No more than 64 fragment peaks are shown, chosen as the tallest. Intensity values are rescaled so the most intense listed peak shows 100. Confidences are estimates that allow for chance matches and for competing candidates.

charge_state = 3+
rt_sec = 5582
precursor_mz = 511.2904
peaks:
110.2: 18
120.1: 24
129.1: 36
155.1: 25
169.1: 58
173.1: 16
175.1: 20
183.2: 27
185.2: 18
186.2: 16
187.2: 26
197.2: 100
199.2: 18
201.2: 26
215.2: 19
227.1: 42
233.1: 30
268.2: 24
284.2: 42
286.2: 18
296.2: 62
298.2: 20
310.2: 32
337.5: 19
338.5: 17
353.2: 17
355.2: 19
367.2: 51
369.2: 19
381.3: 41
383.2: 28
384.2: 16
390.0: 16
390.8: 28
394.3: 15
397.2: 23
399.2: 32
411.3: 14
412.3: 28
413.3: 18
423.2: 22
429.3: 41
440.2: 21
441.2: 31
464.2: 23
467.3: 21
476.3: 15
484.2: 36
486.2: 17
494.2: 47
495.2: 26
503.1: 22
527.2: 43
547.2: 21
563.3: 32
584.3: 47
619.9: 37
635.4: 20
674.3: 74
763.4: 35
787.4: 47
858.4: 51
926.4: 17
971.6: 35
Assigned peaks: 120.1 [imm F], 175.1 [y1], 284.2 [b2], 337.5 [y6^2+ or b5^2+], 394.3 [b6^2+ or b3-18], 412.3 [b3], 503.1 [y9^2+], 527.2 [b4], 674.3 [y6 or b5], 787.4 [b6], 858.4 [y8 or b7]
Likeliest peptide: [Delta:H(2)C(2)]-TRKDFIADSILAR, probability 65%

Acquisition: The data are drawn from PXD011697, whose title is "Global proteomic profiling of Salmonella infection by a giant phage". The sample was obtained from Salmonella phage SPN3US. Peptides were produced with trypsin as the protease. Instrument: Orbitrap Fusion Lumos. Fragment m/z values are accurate only to about 0.5.